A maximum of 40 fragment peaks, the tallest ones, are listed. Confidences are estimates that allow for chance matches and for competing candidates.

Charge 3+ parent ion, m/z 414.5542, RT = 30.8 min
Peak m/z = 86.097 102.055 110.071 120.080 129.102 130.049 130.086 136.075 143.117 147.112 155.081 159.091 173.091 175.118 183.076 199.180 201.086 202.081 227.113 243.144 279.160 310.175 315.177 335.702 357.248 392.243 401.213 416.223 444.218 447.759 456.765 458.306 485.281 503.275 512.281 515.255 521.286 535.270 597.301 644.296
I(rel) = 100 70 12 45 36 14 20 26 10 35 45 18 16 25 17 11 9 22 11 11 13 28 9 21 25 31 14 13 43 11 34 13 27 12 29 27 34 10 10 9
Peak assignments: 175.118: y1+ +R, 401.213: y3+ +PE, 279.160: y4++ +R, 335.702: y5++ +I, 392.243: y6++ +L, 456.765: y7++ +E, 521.286: y8++ +E, 201.086: b2+ +EA, 447.759: y7-H2O++, 512.281: y8-H2O++, 183.076: b2-H2O+, 102.055: a1+, 173.091: a2+, 86.097: imm(L/I)
Proposed sequence: EAEELIRPER
P(correct): 99%
Mods: none
Molecular formula: C52H88N16O19
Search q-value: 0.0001
Protein match: DNA replication licensing factor MCM6 (MCM6, A0A671TUN1)
Location: 50-59
Neutral mass: 1240.641 Da
Residues the ladder does not order: E1-A2, P8-E9
Apparently also in the isolation window: SRAEAETWYK, 3+, precursor 414.20. Ions: 147.112: y1+, 310.175: y2+, 315.177: b3+, 444.218: b4+, 515.255: b5+, 597.301: y4+, 644.296: b6+

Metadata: In terms of species, the sample is from Sparus aurata. Experimental condition: material: skin mucus; treatment: hypoxia. Cleaved with trypsin. Spectra were acquired on Q Exactive.